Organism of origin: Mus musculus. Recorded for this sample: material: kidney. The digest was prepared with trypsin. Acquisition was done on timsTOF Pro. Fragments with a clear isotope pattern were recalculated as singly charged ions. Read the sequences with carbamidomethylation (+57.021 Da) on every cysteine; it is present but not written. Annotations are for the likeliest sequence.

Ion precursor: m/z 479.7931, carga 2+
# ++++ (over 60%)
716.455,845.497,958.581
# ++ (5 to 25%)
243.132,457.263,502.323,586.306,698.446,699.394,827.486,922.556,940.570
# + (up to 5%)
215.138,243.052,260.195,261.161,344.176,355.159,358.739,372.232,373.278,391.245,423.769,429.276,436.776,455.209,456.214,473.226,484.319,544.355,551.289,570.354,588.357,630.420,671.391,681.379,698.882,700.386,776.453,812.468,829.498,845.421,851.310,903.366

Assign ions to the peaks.
716.46 -> y5; 958.58 -> parent; 845.50 -> y6; 827.49 -> y6-H2O; 586.31 -> b4; 698.45 -> y5-H2O; 243.13 -> b2; 502.32 -> y4; 457.26 -> b3; 699.39 -> b5; 671.39 -> a5; 812.47 -> b6; 484.32 -> y4-H2O; 373.28 -> y3; 429.28 -> a3; 215.14 -> a2; 681.38 -> b5-H2O; 260.20 -> y2

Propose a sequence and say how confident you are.
LEK[+86.0368]ELLK
Match probability: 0.85
Other candidates: none found

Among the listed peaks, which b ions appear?
b2, b3, b4, b5 and b6.